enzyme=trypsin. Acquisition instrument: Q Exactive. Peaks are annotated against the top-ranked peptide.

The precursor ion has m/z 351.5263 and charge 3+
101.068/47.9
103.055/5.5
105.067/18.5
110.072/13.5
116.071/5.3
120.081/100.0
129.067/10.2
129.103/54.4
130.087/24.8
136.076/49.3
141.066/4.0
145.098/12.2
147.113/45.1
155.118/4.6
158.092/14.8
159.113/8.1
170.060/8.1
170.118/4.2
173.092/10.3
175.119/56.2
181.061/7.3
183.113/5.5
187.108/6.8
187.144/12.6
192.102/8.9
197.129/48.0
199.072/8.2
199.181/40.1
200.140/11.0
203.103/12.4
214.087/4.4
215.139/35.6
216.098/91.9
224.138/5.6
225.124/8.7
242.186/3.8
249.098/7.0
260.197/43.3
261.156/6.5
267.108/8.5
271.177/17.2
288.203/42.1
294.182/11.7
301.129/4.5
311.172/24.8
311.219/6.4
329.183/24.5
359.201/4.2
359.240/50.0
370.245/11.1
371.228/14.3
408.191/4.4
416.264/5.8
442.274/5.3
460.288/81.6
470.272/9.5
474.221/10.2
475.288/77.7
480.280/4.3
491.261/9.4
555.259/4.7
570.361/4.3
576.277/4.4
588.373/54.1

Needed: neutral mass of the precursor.
It is 1051.557 Da, since (m/z − 1.00728) × 3 gives that value.

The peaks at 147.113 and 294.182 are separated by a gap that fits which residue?
The spacing comes out at 147.069. That corresponds to phenylalanine (F), residue mass 147.068.

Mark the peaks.
immonium F = 120.08, y1-H2O+ = 129.10, y1-NH3+ = 130.09, y1+ = 147.11, y3++ = 197.13, y2+ = 294.18, b4+ = 474.22, y4+ = 480.28

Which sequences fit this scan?
KTEDVSVFK
Conf.: 0.95
Could also be: none

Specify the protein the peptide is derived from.
(R)-2-hydroxyglutaryl-CoA dehydratase subunit beta (TPE_0431, S5ZK33, Treponema pedis), residues 258 to 266.

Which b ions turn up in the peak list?
b4.

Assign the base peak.
m/z 120.081 is due to immonium F, that is, the immonium ion of phenylalanine.

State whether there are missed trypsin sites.
It contains 1, located after K1.